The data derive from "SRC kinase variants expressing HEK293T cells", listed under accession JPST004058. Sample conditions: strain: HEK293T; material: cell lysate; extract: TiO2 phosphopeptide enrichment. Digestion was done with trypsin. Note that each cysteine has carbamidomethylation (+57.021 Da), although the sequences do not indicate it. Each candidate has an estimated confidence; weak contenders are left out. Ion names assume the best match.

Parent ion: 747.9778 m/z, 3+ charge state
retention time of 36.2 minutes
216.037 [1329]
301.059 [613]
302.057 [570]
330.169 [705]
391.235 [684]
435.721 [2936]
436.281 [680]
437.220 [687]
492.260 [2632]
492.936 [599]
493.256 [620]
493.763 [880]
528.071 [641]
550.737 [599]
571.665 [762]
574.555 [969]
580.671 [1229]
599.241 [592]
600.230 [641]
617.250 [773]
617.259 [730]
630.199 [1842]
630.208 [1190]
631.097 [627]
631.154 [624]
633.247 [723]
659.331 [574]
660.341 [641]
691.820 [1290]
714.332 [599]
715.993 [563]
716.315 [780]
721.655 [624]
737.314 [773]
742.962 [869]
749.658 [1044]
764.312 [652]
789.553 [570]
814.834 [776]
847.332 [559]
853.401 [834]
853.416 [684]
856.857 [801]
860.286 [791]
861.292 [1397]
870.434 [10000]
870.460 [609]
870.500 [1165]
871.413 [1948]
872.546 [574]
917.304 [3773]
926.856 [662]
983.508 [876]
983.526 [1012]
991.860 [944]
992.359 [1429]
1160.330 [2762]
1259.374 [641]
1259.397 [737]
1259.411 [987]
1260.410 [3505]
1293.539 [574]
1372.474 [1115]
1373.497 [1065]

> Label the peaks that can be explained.
y3 +MLK = 391.235, y5 +HM = 659.331, y5++ = 330.169, y7 +PN = 870.434, y7++ = 435.721, y8 +L = 983.508, y8++ = 492.260, y11++ +GY(+79.97)V = 691.820, y13++ +SY(+79.97) = 856.857, b5 = 617.250, b6 +Y(+79.97) = 860.286, b7 +G = 917.304, b8 +Y(+79.97) = 1160.330, b8++ = 580.671, b9 +V = 1259.397, b9++ = 630.208, b10 +L = 1372.474, b15++ = 991.860, y7-NH3 = 853.401, b5-H2O = 599.241, b5-NH3 = 600.230, b8-H2O++ = 571.665, int. Y(+79.97)G = 301.059, b15++ iso1 = 992.359

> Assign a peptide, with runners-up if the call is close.
REDESY(+79.97)GY(+79.97)VLPNHMMLK (0.99)